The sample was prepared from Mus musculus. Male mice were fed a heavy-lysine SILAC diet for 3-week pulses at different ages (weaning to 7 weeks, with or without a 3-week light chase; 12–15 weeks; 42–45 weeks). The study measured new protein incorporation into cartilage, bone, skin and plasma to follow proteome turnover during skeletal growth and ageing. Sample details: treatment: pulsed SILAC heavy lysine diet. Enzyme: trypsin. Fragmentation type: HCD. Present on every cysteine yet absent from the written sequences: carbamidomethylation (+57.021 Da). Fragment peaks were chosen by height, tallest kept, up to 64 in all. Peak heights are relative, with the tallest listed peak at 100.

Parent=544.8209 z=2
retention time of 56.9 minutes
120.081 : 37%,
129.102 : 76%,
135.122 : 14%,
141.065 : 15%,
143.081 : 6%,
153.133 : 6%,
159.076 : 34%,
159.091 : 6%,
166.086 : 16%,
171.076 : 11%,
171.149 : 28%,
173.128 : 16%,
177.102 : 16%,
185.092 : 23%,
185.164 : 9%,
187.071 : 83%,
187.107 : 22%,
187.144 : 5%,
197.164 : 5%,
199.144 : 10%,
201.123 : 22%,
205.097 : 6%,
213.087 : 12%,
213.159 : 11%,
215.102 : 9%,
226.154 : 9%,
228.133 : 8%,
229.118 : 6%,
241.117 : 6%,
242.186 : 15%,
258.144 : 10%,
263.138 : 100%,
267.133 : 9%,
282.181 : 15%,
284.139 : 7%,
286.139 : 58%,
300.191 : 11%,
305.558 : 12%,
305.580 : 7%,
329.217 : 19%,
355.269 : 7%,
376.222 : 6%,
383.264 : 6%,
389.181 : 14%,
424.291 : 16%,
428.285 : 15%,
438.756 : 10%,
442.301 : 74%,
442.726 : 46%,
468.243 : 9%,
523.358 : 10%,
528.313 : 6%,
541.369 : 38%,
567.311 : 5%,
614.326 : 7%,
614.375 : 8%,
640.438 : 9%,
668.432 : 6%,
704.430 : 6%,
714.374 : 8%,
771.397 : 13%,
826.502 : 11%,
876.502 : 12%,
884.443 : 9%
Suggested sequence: GEVVSIKIPF (prob. 99%)
Mods: none; Molecular formula: C52H85N11O14; Matched intensity: 44%; Cleavages seen: 6 of 9; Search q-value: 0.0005; Source protein: Titin (Ttn, A2ASS6); Termini: one end was not made by the enzyme
Marked peaks: 120.08 [immonium F]; 159.08 [a2]; 166.09 [y1]; 187.07 [b2]; 258.14 [a3]; 263.14 [y2]; 282.18 [VSI-H2O internal]; 286.14 [b3]; 300.19 [VSI internal]; 329.22 [SIK internal]; 355.27 [IKI internal]; 376.22 [y3]; 428.29 [VSIK internal]; 442.30 [SIKI internal]; 567.31 [b6-H2O]; 704.43 [y6]; 826.50 [b8]